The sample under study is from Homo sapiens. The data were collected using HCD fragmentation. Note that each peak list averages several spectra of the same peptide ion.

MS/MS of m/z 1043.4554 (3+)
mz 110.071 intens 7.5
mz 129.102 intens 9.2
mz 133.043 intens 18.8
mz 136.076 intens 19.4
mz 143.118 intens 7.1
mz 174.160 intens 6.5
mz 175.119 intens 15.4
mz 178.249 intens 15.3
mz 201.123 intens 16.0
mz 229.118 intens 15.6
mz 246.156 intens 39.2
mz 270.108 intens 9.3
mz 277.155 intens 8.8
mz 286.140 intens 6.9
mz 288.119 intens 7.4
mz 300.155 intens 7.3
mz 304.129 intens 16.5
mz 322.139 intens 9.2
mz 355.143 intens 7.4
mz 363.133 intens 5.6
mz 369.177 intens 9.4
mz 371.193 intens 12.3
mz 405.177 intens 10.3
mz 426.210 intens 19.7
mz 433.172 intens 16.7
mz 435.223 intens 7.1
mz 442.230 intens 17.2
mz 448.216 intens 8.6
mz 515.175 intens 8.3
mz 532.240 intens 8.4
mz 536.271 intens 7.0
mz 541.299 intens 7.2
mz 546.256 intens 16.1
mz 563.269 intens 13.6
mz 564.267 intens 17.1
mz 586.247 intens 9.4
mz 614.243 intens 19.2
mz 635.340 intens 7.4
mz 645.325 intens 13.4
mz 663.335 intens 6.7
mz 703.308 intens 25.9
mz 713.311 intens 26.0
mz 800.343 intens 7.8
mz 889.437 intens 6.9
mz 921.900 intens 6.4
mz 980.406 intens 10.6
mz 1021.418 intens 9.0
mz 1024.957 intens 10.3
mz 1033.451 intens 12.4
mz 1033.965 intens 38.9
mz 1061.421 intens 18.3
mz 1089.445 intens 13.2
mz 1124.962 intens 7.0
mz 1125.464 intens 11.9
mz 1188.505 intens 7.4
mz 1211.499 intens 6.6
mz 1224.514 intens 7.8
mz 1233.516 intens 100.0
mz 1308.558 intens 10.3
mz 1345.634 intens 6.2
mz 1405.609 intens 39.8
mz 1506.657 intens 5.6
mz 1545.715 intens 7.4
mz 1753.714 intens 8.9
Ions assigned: 426.210 is y4, 563.269 is y5 +H, 1211.499 is y10, 1308.558 is y11 +P, 1405.609 is y12 +P, 703.308 is y12++, 1506.657 is y13 +T, 1753.714 is y15 +SC[+57.0215], 1233.516 is y21++, 229.118 is b2 +VE, 286.140 is b3 +G, 663.335 is b6 +TYL, 1224.514 is y21-H2O++, 369.177 is b4-H2O, 532.240 is b5-H2O, 645.325 is b6-H2O, 201.123 is a2, 635.340 is a6, 270.108 is internal EGT-H2O, 277.155 is internal YL, 288.119 is internal EGT, 304.129 is internal GTY-H2O, 322.139 is internal GTY, 355.143 is internal PPC[+57.0215], 435.223 is internal GTYL, 515.175 is internal PPC[+57.0215]C[+57.0215], 614.243 is internal PPC[+57.0215]C[+57.0215]V, 713.311 is internal PPC[+57.0215]C[+57.0215]VV, 110.071 is immonium H, 133.043 is immonium C(cam), 136.076 is immonium Y
Top candidate: VEGTYLPPC[+57.0215]C[+57.0215]VVSC[+57.0215]TPPSC[+57.0215]C[+57.0215]QLHHAQA [0.90]
Mods: carbamidomethylation on C9, carbamidomethylation on C10, carbamidomethylation on C14, carbamidomethylation on C19 and carbamidomethylation on C20; Elemental formula: C130H202N38O42S5; Bond coverage: 10 of 26; From protein: Keratin-associated protein 1-5 (KRTAP1-5, Q9BYS1); Residues the ladder does not order: V1-E2, T4-L6, P7-V12, S13-C14, S18-L22, H24-A27